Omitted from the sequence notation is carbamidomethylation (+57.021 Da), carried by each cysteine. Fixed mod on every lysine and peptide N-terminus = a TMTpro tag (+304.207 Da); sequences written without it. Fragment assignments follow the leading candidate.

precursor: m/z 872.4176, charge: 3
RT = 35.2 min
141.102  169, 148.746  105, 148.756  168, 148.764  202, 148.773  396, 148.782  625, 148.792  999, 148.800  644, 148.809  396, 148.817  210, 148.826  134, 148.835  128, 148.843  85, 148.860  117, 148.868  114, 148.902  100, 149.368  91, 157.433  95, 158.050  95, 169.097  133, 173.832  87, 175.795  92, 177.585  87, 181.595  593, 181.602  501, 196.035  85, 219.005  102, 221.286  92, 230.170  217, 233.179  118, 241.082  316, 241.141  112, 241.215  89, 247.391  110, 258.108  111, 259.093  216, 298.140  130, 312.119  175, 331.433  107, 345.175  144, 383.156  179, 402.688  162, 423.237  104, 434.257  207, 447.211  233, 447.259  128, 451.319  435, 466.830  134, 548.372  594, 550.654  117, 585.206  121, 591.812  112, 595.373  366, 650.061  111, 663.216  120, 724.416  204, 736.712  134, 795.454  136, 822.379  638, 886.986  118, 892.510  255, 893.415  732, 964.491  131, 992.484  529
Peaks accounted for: [(451.32, "y1"), (595.37, "y3"), (724.42, "y4"), (795.45, "y5"), (892.51, "y6"), (434.26, "b1"), (822.38, "b5"), (893.42, "b6"), (992.48, "b7"), (964.49, "a7"), (258.11, "int AEG"), (298.14, "int PAE")]
Best hit: EN[+0.9840]GTDAVQEEEESPAEGSK, 95%
Modified residues: deamidation on N2
Theoretical neutral mass: 2614.2379 Da
Mass error: -2.7 ppm
Bond coverage: 9 of 18
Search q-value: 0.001
Taxon: Mus musculus
Neutral mass: 2614.231 Da
Stretches of unproven order: N2-D5, Q8-S13, G17-S18

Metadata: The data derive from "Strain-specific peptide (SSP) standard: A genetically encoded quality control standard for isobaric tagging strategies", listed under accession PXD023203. The biological material was derived from Mus musculus. Recorded for this sample: material: liver; mixed channels: liver from 8 mouse strains (129S1/SvImJ, A/J, C57BL/6J, CAST/EiJ, NOD/ShiLtJ, NZO/HlLtJ, PWK/PhJ, WSB/EiJ). enzyme=trypsin. Fragment spectra were generated by HCD and measured on Orbitrap Eclipse.